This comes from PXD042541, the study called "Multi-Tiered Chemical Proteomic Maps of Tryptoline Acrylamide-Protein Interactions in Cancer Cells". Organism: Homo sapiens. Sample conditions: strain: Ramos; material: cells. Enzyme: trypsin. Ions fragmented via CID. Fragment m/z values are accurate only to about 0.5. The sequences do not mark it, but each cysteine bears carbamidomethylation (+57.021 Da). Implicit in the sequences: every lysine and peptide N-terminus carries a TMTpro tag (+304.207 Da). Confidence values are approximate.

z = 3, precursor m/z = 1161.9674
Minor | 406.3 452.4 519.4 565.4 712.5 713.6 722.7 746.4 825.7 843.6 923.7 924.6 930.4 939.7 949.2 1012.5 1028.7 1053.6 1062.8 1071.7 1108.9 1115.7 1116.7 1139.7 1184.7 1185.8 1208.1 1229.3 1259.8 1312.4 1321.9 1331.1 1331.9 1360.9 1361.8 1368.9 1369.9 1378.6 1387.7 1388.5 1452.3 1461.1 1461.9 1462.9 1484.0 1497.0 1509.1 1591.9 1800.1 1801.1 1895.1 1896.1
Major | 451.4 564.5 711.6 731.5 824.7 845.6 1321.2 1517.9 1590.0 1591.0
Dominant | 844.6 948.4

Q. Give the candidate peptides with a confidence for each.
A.
- TLPDIPSSGSTTQPLSTQDNSEVLFLK [0.99]

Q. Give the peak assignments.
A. 406.3 b1, 451.4 y1, 452.4 y1 iso1, 519.4 b2, 564.5 y2, 565.4 y2 iso1, 711.6 y3, 712.5 y3 iso1, 731.5 b4, 824.7 y4, 825.7 y4 iso1, 844.6 b5, 845.6 b5 iso1, 923.7 y5, 924.6 y5 iso1, 948.4 y14++, 1012.5 y15++, 1028.7 b7, 1062.8 y16++, 1115.7 b8, 1116.7 b8 iso1, 1139.7 y7, 1259.8 b10, 1321.2 y22++, 1331.1 b23++, 1360.9 b11, 1361.8 b11 iso1, 1368.9 y9, 1461.1 b25++, 1461.9 b12, 1462.9 b12 iso1, 1497.0 y10, 1590.0 b13, 1591.0 b13 iso1, 1800.1 b15, 1801.1 b15 iso1, 1895.1 y14, 1896.1 y14 iso1

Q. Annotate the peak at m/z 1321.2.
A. The signal at m/z 1321.2 corresponds to y22++, namely the last 22 residues (PSSGSTTQPLSTQDNSEVLFLK), charge 2+.